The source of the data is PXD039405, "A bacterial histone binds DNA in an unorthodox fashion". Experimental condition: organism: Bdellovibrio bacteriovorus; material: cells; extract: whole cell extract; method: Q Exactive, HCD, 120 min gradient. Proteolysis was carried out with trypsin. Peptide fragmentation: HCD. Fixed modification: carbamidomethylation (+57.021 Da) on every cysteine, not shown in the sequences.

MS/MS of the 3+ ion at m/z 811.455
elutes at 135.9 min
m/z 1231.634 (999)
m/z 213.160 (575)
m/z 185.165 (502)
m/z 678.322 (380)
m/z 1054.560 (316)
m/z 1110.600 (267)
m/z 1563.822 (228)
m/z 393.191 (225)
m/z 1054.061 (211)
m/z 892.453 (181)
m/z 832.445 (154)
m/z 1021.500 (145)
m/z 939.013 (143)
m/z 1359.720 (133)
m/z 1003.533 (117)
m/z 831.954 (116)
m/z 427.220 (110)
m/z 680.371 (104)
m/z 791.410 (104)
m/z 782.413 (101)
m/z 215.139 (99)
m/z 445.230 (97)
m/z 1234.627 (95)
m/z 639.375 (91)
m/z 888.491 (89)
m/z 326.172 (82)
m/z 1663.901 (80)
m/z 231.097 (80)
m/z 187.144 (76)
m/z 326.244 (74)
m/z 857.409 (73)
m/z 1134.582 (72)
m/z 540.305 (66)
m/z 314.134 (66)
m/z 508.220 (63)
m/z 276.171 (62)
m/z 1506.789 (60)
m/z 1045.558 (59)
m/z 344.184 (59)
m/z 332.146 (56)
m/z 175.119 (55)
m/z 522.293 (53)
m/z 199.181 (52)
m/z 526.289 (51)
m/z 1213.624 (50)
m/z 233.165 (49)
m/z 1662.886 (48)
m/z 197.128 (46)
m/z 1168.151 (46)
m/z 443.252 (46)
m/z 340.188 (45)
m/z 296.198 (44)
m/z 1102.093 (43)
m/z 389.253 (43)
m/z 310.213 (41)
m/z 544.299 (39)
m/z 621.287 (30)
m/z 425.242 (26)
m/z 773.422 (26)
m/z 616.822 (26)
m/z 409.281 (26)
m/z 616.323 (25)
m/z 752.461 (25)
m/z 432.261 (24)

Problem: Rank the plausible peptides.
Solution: VLLTETLVGFKPLETLGLDMSR (99%)

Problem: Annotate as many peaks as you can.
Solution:
* 175.119 = y(1)
* 185.165 = a(2)
* 187.144 = internal-LT-CO
* 197.128 = internal-LT-H2O
* 213.160 = b(2)
* 215.139 = internal-LT
* 231.097 = internal-TE
* 276.171 = internal-FK
* 314.134 = internal-TET-H2O
* 326.172 = internal-LTE-H2O
* 326.244 = b(3)
* 332.146 = internal-TET
* 340.188 = internal-PLE
* 344.184 = internal-LTE
* 393.191 = y(3)
* 409.281 = b(4)-H2O
* 432.261 = internal-VGFK
* 443.252 = internal-ETLV
* 445.230 = internal-LTET
* 508.220 = y(4)
* 616.323 = y(11)²⁺
* 616.822 = y(11)²⁺+i
* 639.375 = b(6)-H2O
* 678.322 = y(6)
* 680.371 = y(12)²⁺
* 752.461 = b(7)-H2O
* 782.413 = y(14)²⁺
* 791.410 = y(7)
* 831.954 = y(15)²⁺
* 888.491 = y(16)²⁺
* 892.453 = y(8)
* 939.013 = y(17)²⁺
* 1003.533 = y(18)²⁺
* 1021.500 = y(9)
* 1054.061 = y(19)²⁺
* 1054.560 = y(19)²⁺+i
* 1102.093 = y(20)-NH3²⁺
* 1110.600 = y(20)²⁺
* 1134.582 = y(10)
* 1213.624 = y(11)-H2O
* 1231.634 = y(11)
* 1359.720 = y(12)
* 1506.789 = y(13)
* 1563.822 = y(14)
* 1662.886 = y(15)
* 1663.901 = y(15)+i

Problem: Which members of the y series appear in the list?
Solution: y1, y3, y4, y6, y7, y8, y9, y10, y11, y12, y13, y14, y15, y16, y17, y18, y19 and y20.

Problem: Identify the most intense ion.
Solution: For m/z 1231.634, the assignment is y(11): the last 11 residues (PLETLGLDMSR), charge 1+.

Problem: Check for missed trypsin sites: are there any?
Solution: The peptide contains none.